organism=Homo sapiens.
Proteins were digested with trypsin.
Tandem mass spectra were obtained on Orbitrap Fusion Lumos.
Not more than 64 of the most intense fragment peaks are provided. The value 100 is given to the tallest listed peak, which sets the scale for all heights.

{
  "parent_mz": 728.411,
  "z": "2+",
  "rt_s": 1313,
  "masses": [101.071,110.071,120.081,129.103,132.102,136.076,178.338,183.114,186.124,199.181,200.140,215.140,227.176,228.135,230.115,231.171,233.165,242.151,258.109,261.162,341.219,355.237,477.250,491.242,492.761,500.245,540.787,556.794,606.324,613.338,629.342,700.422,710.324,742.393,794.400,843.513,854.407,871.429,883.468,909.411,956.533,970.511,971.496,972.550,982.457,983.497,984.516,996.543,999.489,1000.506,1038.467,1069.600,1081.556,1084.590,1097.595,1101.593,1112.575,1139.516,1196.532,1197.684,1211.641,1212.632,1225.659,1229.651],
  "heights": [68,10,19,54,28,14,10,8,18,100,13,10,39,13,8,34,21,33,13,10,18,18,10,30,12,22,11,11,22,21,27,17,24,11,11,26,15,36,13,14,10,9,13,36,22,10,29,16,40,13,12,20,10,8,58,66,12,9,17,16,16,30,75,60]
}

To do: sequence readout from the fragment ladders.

The precursor has m/z 728.411 and charge 2+, which gives a neutral mass of 1454.807 Da.

Reading the y ions from the C-terminus, with water plus a proton (19.018) as the start:
y1 132.102: +113.084 = L/I
y2 231.171: +99.069 = V
y? 843.513: +612.342 = an unresolved gap
y? 972.550: +129.037 = E
y? 1101.593: +129.043 = E
y? 1229.651: +128.058 = Q
From the last y ion up to MH+: 226.16 = possibly L/I + L/I

b series, N-terminal end first, starting from the mass of a proton (1.007):
b2 227.176: +226.169 = possibly L/I + L/I
b3 355.237: +128.061 = Q
b? 883.468: +528.231 = an unresolved gap
b? 984.516: +101.048 = T
b? 1097.595: +113.079 = L/I
b? 1225.659: +128.064 = Q
Last b -> MH+ - H2O (whole peptide): 212.15 = a gap that fits L/I + V (order open)

b 883.468 plus y 843.513 differs from the neutral mass plus two protons by 270.16 = a gap that fits N + R (order open)

That gives {226.169}QEE{270.16}TLQVL; these steps do not settle the rest. L = Leu or Ile.

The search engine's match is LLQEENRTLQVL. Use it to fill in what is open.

LL accounts for the 226.169 gap (calc. 226.168).
NR accounts for the 270.16 gap (calc. 270.144).
Total: 1454.809 Da calculated, 1454.807 Da from the precursor.

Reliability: 0.99
Interpreted peaks:
mz,ion
132.102,y1 +L
231.171,y2 +V
843.513,y7
972.550,y8 +E
1101.593,y9 +E
1229.651,y10 +Q
227.176,b2 +LL
355.237,b3 +Q
883.468,b7
984.516,b8 +T
492.761,b8²⁺
1097.595,b9 +L
1225.659,b10 +Q
613.338,b10²⁺
341.219,y3-H2O
1211.641,y10-H2O
1212.632,y10-NH3
606.324,y10-H2O²⁺
540.787,b9-NH3²⁺
199.181,a2
1069.600,a9
200.140,int QV-CO
215.140,int TL
228.135,int QV
230.115,int QE-CO
242.151,int LQ
258.109,int QE
101.071,immonium Q